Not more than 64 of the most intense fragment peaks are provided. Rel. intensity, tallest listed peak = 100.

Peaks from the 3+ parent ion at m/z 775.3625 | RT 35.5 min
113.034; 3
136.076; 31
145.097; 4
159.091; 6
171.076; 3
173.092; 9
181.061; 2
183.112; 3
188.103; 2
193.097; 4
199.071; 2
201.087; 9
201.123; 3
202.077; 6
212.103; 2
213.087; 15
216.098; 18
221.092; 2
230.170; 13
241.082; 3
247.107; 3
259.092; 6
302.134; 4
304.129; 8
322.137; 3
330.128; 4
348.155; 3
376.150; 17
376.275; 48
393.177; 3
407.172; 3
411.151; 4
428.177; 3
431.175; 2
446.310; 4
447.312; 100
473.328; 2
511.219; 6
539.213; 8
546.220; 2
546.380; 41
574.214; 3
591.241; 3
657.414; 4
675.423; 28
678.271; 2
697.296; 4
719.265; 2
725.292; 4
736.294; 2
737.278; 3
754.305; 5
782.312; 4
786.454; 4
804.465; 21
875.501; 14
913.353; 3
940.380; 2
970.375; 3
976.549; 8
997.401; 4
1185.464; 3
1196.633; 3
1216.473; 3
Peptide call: TNPDYYWGMGYTAEEVAK[TMT6plex], 99%
PTMs: a TMT 6/10/11-plex tag on K18 | Molecular formula: C103[13C]4H151N22[15N]O33S | Monoisotopic mass: 2323.0670 Da | Matched intensity: 89% | Cleavages seen: 15 of 17 | Neutral mass: 2323.066 Da | Stretches of unproven order: T1-N2, P3-D4
Identified fragments:
mz,ion
376.275,y1
447.312,y2
546.380,y3
675.423,y4
804.465,y5
875.501,y6
976.549,y7
1196.633,y9
216.098,b2
428.177,b4
591.241,b5
754.305,b6
940.380,b7
997.401,b8
1185.464,b10
657.414,y4-H2O
786.454,y5-H2O
199.071,b2-NH3
411.151,b4-NH3
574.214,b5-NH3
736.294,b6-H2O
737.278,b6-NH3
188.103,a2
145.097,TA-CO internal
173.092,TA internal
193.097,GY-CO internal
201.087,AE internal
212.103,NP internal
213.087,PD internal
221.092,GY internal
241.082,EE-H2O internal
259.092,EE internal
302.134,TAE internal
304.129,GYT-H2O internal
322.137,GYT internal
330.128,AEE internal
376.150,PDY internal
393.177,GYTA internal
407.172,YWG internal
431.175,TAEE internal
539.213,PDYY internal
725.292,PDYYW internal
782.312,PDYYWG internal
136.076,Y immonium
159.091,W immonium
230.170,tag ion

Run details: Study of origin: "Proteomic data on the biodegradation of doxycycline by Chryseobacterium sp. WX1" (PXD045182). The origin of the sample is Chryseobacterium sp. P567. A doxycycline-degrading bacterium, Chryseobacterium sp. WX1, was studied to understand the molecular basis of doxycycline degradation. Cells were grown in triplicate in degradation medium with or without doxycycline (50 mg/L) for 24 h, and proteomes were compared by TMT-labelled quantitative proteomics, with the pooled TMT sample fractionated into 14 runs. The sample: strain: WX1; material: cells; time: 24 h; medium: doxycycline degradation medium. Digested with trypsin. Run on Orbitrap Exploris 480, fragmented with HCD.